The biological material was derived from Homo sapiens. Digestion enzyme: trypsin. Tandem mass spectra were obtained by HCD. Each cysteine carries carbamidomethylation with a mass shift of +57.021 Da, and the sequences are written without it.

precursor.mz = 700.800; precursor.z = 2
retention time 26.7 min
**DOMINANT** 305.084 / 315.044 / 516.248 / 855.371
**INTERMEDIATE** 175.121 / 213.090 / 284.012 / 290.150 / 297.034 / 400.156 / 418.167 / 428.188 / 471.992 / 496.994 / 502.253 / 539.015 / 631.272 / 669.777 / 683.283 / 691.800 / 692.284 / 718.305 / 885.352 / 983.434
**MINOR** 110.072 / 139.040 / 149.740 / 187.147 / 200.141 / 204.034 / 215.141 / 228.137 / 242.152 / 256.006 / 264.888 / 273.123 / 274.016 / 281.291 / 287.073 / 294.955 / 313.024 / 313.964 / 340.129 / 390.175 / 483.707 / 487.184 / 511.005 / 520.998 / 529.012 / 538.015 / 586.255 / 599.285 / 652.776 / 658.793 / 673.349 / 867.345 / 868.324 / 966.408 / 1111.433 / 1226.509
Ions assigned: 175.121 = y1 +R; 290.150 = y2 +D; 516.248 = y4 +PE; 631.272 = y5 +D; 718.305 = y6 +S; 855.371 = y7 +H; 428.188 = y7^2; 983.434 = y8 +Q; 599.285 = y10^2 +TL; 683.283 = b5; 885.352 = b7 +SD; 1111.433 = b9 +PE; 1226.509 = b10 +D; 273.123 = y2-17; 966.408 = y8-17; 483.707 = y8-17^2; 867.345 = b7-18; 868.324 = b7-17; 390.175 = a3; 691.800 = p-18^2; 692.284 = p-17^2; 187.147 = int(TL-28); 213.090 = int(DP); 215.141 = int(TL); 242.152 = int(LQ); 340.129 = int(HSD); 110.072 = immonium H
Possible peptides:
1) (carb)-CTLQHSDPEDR | 99%
Formula: C54H85N19O23S | Theoretical neutral mass: 1399.5786 Da | Matched intensity: 55% | From protein: Cysteine-rich secretory protein 2 (CRISP2, P16562) | Location: 78-88 | Species: Homo sapiens | Precursor neutral mass: 1399.585 Da | Order not fixed by the main ion series: T2-L3, P8-E9